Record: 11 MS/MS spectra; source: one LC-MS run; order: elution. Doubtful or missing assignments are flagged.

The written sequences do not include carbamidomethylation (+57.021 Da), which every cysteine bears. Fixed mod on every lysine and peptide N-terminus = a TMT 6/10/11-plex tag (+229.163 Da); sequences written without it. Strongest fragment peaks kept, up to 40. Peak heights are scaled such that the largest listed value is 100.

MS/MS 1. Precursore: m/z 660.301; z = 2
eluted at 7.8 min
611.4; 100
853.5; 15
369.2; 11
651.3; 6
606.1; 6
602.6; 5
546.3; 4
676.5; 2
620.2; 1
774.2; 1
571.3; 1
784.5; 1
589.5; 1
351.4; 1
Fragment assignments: 369.2: y3 +PPR, 546.3: b4, 853.5: b7-H3PO4, 611.4: precursor-H3PO4^2, 651.3: precursor-H2O^2
Plausible peptides:
- SGGDTHS[+79.9663]PPR (0.90)
Matched intensity: 88%
Backbone bonds with an ion: 2 of 9
Residues the ladder does not order: S1-D4, T5-S7, P8-R10

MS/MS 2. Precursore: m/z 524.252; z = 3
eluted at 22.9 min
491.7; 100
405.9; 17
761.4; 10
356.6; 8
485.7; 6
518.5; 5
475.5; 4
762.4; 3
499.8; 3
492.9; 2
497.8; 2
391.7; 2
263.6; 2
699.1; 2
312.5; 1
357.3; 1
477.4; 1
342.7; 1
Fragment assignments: 761.4: y7, 405.9: b5^2, 497.8: b7^2 +PS, 356.6: b5-H3PO4^2, 491.7: precursor-H3PO4^3, 518.5: precursor-H2O^3, 762.4: y7+i
Plausible peptides:
- RAS[+79.9663]GEPSVESSR (0.90)
Matched intensity: 86%
Backbone bonds with an ion: 2 of 11
Residues the ladder does not order: R1-E5, P6-S7, V8-R12

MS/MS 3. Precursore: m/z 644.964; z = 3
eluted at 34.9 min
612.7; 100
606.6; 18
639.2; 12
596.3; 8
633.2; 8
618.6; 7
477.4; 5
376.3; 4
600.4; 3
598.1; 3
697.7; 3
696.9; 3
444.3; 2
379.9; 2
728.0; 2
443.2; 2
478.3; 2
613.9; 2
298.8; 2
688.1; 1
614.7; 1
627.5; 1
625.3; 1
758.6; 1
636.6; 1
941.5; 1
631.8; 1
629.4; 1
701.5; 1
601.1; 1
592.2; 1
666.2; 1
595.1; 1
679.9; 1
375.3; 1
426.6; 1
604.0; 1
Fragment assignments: 376.3: y1 +K, 477.4: y2 +T, 379.9: y5^2 +GSH, 444.3: y6^2 +E, 696.9: y11^2, 598.1: b4, 596.3: y3-H2O, 612.7: precursor-H3PO4^3, 639.2: precursor-H2O^3, 478.3: y2+i
Plausible peptides:
- S[+79.9663]GSGEMTSEGSHTK (0.50)
- SGS[+79.9663]GEMTSEGSHTK (0.45)
The doubt is over which residue is modified.

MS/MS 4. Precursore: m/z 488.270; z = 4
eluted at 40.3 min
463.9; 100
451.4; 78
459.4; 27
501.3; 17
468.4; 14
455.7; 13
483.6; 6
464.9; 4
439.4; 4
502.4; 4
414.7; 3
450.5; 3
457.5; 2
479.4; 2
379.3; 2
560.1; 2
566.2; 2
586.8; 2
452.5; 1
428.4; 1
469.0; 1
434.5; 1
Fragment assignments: 501.3: y5, 379.3: b4^2, 451.4: b8-H3PO4^3, 463.9: precursor-H3PO4^4, 502.4: y5+i
Plausible peptides:
- REIEAPKS[+79.9663]PGTAR (0.85)
Matched intensity: 70%
Backbone bonds with an ion: 2 of 12
Residues the ladder does not order: R1-E4, A5-S8, P9-R13

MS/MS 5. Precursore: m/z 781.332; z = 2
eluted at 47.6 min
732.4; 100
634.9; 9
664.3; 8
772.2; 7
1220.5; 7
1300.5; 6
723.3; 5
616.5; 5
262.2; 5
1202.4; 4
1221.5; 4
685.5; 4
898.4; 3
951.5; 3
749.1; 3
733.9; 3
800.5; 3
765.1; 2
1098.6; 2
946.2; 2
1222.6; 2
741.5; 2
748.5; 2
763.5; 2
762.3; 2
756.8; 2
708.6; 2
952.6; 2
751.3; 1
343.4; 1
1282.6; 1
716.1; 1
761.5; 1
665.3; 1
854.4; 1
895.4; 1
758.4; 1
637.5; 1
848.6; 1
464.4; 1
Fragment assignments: 262.2: y2 +SR, 664.3: y6, 946.2: y8 +S[+79.9663]D, 616.5: b4, 898.4: b6 +S[+79.9663]D, 1098.6: b8 +AE, 1300.5: b10 +SD, 685.5: b5-H3PO4, 800.5: b6-H3PO4, 951.5: b7-H2O, 732.4: precursor-H3PO4^2, 665.3: y6+i, 952.6: b7-H2O+i
Plausible peptides:
- LASDS[+79.9663]DAESDSR (0.98)
Matched intensity: 67%
Backbone bonds with an ion: 4 of 11
Residues the ladder does not order: L1-D4, S5-D6, A7-E8, S9-D10, S11-R12

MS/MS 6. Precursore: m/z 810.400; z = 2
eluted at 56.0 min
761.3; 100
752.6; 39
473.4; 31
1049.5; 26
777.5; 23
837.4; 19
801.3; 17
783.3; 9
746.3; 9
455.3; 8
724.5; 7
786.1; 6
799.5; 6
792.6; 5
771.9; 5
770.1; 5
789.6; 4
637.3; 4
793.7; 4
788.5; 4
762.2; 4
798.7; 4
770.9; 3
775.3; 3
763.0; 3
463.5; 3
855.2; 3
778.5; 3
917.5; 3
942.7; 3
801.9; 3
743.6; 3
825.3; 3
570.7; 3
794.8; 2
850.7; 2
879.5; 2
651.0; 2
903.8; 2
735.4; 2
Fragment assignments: 463.5: y2 +SK, 637.3: y4 +SS, 724.5: y5 +S, 837.4: y6 +L, 1049.5: y8 +PD, 783.3: b5, 473.4: b3-H3PO4, 761.3: precursor-H3PO4^2, 801.3: precursor-H2O^2
Plausible peptides:
- SSS[+79.9663]PDLSSSSK (0.65)
- S[+79.9663]SSPDLSSSSK (0.20)
- SS[+79.9663]SPDLSSSSK (0.10)
The doubt is over which residue is modified.

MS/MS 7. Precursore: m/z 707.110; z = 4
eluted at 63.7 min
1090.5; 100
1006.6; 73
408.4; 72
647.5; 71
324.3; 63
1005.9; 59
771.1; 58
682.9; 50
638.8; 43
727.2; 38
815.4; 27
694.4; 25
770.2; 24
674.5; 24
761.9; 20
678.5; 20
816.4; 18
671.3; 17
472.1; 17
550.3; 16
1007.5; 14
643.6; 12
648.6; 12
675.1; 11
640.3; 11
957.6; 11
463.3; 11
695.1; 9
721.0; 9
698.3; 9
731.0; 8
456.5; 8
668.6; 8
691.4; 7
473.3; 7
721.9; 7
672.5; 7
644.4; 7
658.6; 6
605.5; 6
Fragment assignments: 463.3: y2 +SK, 550.3: y3 +S, 647.5: y4 +P, 324.3: y4^2, 815.4: y6 +PA, 408.4: y6^2, 643.6: y11^2, 671.3: b5, 1090.5: b18^2, 761.9: b11-NH3^2 or b11-H2O^2, 770.2: b12-H3PO4^2 or b11^2, 1005.9: b16^2 or b17-H3PO4^2, 682.9: precursor-H3PO4^4, 648.6: y4+i, 672.5: b5+i, 816.4: y6+i
Plausible peptides:
- SDAAPAAS[+79.9663]DSKPSSAEPAPSSK (0.50)
- SDAAPAASDS[+79.9663]KPSSAEPAPSSK (0.25)
The doubt is over which residue is modified.

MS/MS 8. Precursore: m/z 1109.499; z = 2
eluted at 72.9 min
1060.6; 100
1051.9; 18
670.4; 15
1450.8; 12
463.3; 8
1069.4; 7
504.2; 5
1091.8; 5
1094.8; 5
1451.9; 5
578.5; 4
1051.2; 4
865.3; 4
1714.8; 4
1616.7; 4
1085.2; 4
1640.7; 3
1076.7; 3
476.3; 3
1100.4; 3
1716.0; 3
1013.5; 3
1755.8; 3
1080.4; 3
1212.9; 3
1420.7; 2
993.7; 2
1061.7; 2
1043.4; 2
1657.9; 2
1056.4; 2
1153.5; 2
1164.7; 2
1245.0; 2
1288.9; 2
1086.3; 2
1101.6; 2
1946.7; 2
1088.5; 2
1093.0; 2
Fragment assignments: 463.3: y2 +SK, 578.5: y3 +D, 993.7: y8, 1094.8: y9 +T, 1450.8: y12 +PMQ, 1714.8: y14 +PS[+79.9663], 504.2: b2 +NC, 1640.7: b13, 1755.8: b14 +D, 1076.7: y9-H2O, 1616.7: y14-H3PO4, 670.4: b4-H3PO4, 1657.9: b14-H3PO4, 476.3: a2, 1060.6: precursor-H3PO4^2, 1100.4: precursor-H2O^2, 1451.9: y12+i, 1716.0: y14+i
Plausible peptides:
- NCPS[+79.9663]PMQTGAATDDSK (0.90)
Matched intensity: 71%
Backbone bonds with an ion: 6 of 15
Residues the ladder does not order: N1-C2, P3-S4, P5-Q7, G9-D13, S15-K16

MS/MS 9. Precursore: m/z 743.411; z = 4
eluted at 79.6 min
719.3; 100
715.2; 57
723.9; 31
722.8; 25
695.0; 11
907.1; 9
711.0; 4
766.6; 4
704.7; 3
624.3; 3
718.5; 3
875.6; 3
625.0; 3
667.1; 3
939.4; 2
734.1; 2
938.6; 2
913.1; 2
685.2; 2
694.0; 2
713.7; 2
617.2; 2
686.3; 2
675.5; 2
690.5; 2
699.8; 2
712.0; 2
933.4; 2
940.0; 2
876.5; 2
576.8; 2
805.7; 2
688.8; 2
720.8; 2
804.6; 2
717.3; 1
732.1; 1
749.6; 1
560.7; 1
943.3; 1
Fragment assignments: 675.5: y4, 875.6: y6 +AE, 715.2: y9^2 +PVK, 722.8: b9-H3PO4^2, 719.3: precursor-H3PO4^4, 876.5: y6+i
Plausible peptides:
- EVSSKEEQS[+79.9663]PVKAEVAEK (0.85)
Matched intensity: 61%
Backbone bonds with an ion: 3 of 17
Residues the ladder does not order: E1-S9, P10-K12, A13-E14, V15-K18

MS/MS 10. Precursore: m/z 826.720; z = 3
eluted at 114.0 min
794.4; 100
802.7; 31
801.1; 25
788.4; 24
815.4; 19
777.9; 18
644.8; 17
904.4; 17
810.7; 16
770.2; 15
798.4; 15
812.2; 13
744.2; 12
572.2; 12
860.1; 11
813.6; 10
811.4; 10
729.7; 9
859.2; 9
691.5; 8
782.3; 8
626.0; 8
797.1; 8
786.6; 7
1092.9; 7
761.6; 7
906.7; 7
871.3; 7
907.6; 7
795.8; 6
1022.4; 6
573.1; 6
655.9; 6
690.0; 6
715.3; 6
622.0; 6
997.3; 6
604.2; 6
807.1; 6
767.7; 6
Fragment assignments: 604.2: y3 +NNK, 691.5: y4 +S, 572.2: b7^2, 622.0: b8^2 +V, 815.4: b12^2, 859.2: b13^2 +S, 777.9: b11-H2O^2, 794.4: precursor-H3PO4^3
Plausible peptides:
- RSSDS[+79.9663]WDVWGSGSASNNK (0.40)
- RSS[+79.9663]DSWDVWGSGSASNNK (0.30)
- RS[+79.9663]SDSWDVWGSGSASNNK (0.25)
The doubt is over which residue is modified.

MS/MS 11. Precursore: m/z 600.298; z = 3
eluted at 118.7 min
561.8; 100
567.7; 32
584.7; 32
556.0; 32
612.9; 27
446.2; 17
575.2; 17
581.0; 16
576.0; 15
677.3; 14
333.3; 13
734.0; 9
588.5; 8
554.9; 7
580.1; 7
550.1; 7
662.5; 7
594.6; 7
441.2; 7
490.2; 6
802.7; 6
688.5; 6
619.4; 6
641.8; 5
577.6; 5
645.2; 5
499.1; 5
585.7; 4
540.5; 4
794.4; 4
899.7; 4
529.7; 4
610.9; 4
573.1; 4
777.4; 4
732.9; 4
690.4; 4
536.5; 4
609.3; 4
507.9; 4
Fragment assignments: 333.3: y3 +SAR, 446.2: y4 +L, 575.2: y5 +E, 688.5: y6 +L, 802.7: y7 +N, 612.9: b9^2, 734.0: b11^2 +EL, 677.3: b10^2 or y12-NH3^2, 567.7: precursor-H3PO4^3
Plausible peptides:
- SLSS[+79.9663]PTDNLELSAR (0.65)
- SLSSPT[+79.9663]DNLELSAR (0.10)
- SLS[+79.9663]SPTDNLELSAR (0.05)
- S[+79.9663]LSSPTDNLELSAR (0.05)
The doubt is over which residue is modified.

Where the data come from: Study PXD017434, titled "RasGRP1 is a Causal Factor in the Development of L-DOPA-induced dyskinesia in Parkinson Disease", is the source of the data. Biological source: Mus musculus. The peptides come from proteins digested with trypsin. Acquired on Orbitrap Fusion with CID. Fragment m/z values are accurate only to about 0.5.